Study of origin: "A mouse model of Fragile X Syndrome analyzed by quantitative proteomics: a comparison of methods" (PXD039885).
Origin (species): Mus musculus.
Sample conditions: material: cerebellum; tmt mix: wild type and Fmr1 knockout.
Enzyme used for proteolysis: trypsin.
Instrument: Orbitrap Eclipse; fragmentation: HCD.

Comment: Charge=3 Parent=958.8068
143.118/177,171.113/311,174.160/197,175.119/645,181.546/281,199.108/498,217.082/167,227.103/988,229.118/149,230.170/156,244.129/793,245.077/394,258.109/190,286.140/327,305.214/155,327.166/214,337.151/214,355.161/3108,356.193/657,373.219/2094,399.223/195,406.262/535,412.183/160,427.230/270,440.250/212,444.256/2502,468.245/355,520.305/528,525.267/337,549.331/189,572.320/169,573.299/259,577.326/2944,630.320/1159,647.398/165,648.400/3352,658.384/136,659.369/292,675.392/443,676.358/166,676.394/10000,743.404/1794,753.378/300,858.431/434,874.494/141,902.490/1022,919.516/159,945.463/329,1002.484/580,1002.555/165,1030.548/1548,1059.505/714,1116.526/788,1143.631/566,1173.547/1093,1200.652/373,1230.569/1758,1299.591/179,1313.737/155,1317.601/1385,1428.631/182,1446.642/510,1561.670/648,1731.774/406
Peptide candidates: {"[TMTpro]-TNGVPEQIGLDESGGGGGSDLGEAPTR": "99%"}
Modifications: a TMTpro tag on the N-terminus
Formula: C112[13C]7H193N33[15N]2O47
Cleavages seen: 24 of 26
Protein: Cyclin-dependent kinase 16 (Cdk16, Q04735)
Protein positions: 24-50
Species: Mus musculus
Residues the ladder does not order: P5-E6, P25-T26
Assignments: int. IG-CO (143.118) | int. IG (171.113) | y1 (175.119) | int. PT (199.108) | int. ES (217.082) | int. PE (227.103) | int. LD (229.118) | int. DE (245.077) | int. EQ (258.109) | int. GLD (286.140) | whole tag (305.214) | int. PEQ-H2O (337.151) | int. PEQ (355.161) | y3-NH3 (356.193) | y3 (373.219) | int. IGLD (399.223) | b1 (406.262) | y4-NH3 (427.230) | y4 (444.256) | int. PEQI (468.245) | b2 (520.305) | int. PEQIG (525.267) | a3 (549.331) | y5 (573.299) | b3 (577.326) | y6 (630.320) | a4 (648.400) | b4-H2O (658.384) | b4-NH3 (659.369) | b4 (676.394) | y7 (743.404) | y8 (858.431) | a6 (874.494) | b6 (902.490) | y9 (945.463) | y10 (1002.484) | a7 (1002.555) | b7 (1030.548) | y11 (1059.505) | y12 (1116.526) | b8 (1143.631) | y13 (1173.547) | b9 (1200.652) | y14 (1230.569) | y15-H2O (1299.591) | b10 (1313.737) | y15 (1317.601) | y16-H2O (1428.631) | y16 (1446.642) | y17 (1561.670) | y19 (1731.774)